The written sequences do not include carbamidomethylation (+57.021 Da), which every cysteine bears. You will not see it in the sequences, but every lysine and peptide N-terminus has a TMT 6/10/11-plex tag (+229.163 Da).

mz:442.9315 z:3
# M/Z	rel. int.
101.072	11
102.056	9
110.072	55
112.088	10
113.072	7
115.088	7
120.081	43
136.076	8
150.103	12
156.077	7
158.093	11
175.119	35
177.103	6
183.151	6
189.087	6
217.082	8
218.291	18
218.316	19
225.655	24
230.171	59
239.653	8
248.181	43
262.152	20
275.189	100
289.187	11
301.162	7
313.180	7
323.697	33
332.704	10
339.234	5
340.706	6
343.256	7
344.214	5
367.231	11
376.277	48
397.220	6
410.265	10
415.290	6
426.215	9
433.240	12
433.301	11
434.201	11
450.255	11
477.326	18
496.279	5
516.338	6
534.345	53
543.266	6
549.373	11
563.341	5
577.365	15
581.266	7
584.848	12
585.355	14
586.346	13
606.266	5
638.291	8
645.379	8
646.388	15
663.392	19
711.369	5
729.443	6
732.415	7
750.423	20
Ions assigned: y1 at 376.277, y2 at 477.326, y3 at 534.345, y4 at 663.392, y5 at 750.423, b3 at 577.365, b3^2 at 289.187, b4^2 at 332.704, b5^2 at 397.220, y3-H2O at 516.338, y4-H2O at 645.379, y5-H2O at 732.415, b4-H2O at 646.388, b4-H2O^2 at 323.697, a3 at 549.373, immonium E at 102.056, immonium H at 110.072, intact tag at 230.171
Top candidate: PHLSEGTK 98%
Theoretical neutral mass: 1325.7709 Da | Share of listed intensity explained: 40% | Backbone bonds with an ion: 5 of 7 | Neutral mass: 1325.773 Da

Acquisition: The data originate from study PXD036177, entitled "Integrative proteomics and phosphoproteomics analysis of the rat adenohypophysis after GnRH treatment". Sample origin: Rattus norvegicus. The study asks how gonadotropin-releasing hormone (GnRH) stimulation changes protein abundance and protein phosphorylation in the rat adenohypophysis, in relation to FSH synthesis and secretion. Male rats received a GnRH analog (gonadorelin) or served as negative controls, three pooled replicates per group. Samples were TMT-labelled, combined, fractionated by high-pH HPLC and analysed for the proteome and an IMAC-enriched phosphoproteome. Experimental condition: material: adenohypophysis; multiplexed conditions: negative control and GnRH (gonadorelin) treated. Enzyme used for proteolysis: trypsin. Fragmentation was carried out by HCD, with Q Exactive HF as the instrument.